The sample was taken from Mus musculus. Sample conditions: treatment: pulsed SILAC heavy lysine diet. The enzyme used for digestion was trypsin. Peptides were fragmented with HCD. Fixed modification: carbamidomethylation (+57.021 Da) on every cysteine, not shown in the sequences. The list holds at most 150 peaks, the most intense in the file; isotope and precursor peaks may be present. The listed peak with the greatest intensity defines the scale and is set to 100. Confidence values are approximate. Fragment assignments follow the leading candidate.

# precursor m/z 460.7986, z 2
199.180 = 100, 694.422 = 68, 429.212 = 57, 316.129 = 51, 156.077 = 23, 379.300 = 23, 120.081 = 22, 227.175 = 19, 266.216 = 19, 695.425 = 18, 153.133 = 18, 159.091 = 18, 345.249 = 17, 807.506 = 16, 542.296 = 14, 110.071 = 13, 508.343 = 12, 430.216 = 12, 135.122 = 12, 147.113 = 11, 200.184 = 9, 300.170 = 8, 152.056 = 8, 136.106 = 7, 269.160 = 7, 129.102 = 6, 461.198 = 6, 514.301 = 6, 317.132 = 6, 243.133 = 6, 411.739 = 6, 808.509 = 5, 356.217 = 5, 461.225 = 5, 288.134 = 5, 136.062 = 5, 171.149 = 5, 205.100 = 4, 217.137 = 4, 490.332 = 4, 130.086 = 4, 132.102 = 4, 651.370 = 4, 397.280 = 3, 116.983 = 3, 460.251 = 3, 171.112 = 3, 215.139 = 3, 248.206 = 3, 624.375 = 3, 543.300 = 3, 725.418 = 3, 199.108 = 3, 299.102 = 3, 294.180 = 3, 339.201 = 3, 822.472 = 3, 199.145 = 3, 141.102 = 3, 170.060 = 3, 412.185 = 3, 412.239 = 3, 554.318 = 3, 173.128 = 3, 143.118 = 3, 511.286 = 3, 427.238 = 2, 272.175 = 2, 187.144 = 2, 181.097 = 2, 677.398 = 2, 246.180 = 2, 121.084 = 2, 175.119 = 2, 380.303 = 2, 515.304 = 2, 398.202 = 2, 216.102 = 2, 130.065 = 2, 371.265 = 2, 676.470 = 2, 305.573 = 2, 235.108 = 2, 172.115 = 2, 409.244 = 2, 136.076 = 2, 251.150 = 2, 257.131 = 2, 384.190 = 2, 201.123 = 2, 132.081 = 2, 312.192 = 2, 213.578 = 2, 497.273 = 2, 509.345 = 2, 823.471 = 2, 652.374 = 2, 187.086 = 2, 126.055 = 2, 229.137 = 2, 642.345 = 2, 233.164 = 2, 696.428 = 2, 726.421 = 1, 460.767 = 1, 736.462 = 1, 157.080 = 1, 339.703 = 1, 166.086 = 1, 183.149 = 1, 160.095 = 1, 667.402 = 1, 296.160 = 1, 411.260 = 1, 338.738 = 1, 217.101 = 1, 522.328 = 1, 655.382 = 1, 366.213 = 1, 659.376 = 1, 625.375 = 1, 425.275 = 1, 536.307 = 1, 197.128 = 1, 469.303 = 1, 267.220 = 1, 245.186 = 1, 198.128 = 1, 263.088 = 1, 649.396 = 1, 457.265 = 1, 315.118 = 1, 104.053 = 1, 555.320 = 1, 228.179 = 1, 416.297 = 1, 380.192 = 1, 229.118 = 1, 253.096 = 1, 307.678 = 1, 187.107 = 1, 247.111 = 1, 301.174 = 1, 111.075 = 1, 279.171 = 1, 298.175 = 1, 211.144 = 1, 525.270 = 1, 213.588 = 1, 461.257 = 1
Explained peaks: a2 (199.180); y5 (694.422); internal-IWE (429.212); internal-WE (316.129); y3 (379.300); b2 (227.175); y2 (266.216); y5 M+1 (695.425); y1 (153.133); immonium W (159.091); y6 (807.506); b4 (542.296); y4 (508.343); internal-IWE M+1 (430.216); y1-H2O (135.122); a2 M+1 (200.184); internal-IW (300.170); y1-NH3 (136.106); a4 (514.301); internal-WE M+1 (317.132); internal-EI (243.133); y6 M+1 (808.509); internal-EIL (356.217); internal-WE-CO (288.134); y4-H2O (490.332); internal-EI-CO (215.139); y2-H2O (248.206); b4 M+1 (543.300); y5-NH3++ (339.201); internal-IW-CO (272.175); y5-NH3 (677.398); y3 M+1 (380.303); a4 M+1 (515.304); y4 M+1 (509.345); y5 M+2 (696.428); y5-NH3++ M+1 (339.703); immonium W M+1 (160.095); b5 (655.382); y2 M+1 (267.220); b2 M+1 (228.179); internal-IW M+1 (301.174)
Candidate peptides:
1. LIWEILK[+6.0201] (85%)
2. IIWELIK[+6.0201] (10%)
Modifications: a heavy SILAC label on K7; Theoretical neutral mass: 919.5838 Da; Matched intensity: 64%; Bond coverage: 6 of 6